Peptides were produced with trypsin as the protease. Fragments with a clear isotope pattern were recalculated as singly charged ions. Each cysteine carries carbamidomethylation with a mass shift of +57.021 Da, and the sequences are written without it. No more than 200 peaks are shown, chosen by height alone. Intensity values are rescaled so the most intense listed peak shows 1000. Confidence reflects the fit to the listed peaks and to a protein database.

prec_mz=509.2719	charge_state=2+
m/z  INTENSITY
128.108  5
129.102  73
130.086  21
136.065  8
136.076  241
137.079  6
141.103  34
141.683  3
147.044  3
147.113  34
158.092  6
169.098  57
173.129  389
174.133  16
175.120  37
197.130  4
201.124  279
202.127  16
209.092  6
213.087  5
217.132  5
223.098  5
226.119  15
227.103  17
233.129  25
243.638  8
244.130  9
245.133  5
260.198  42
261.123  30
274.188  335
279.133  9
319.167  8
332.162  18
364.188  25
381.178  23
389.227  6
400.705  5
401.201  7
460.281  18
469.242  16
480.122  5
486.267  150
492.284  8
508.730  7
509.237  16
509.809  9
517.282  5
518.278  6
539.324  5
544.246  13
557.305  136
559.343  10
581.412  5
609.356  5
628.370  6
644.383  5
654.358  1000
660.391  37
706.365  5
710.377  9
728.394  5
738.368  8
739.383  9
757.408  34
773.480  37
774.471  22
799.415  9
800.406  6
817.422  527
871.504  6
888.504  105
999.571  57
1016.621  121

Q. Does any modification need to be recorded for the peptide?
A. No, none to report.

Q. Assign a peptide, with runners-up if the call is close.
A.
* TVYPAPDVR (99%)

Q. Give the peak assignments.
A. 136.076: Imm-Y, 137.079: Imm-Y iso1, 141.103: int. PA-CO, 158.092: y1-NH3, 169.098: int. PA, 173.129: a2, 174.133: a2 iso1, 175.120: y1, 201.124: b2, 202.127: b2 iso1, 213.087: int. PD, 233.129: int. YP-CO, 243.638: y4 2+, 261.123: int. YP, 274.188: y2, 319.167: y6-NH3 2+, 332.162: int. YPA, 364.188: b3, 381.178: int. PAPD, 400.705: y7-NH3 2+, 469.242: y4-NH3, 486.267: y4, 557.305: y5, 654.358: y6, 799.415: y7-H2O, 817.422: y7

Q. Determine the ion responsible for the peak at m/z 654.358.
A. The ion y6 gives the peak at m/z 654.358; it corresponds to the last 6 residues (PAPDVR), charge 1+.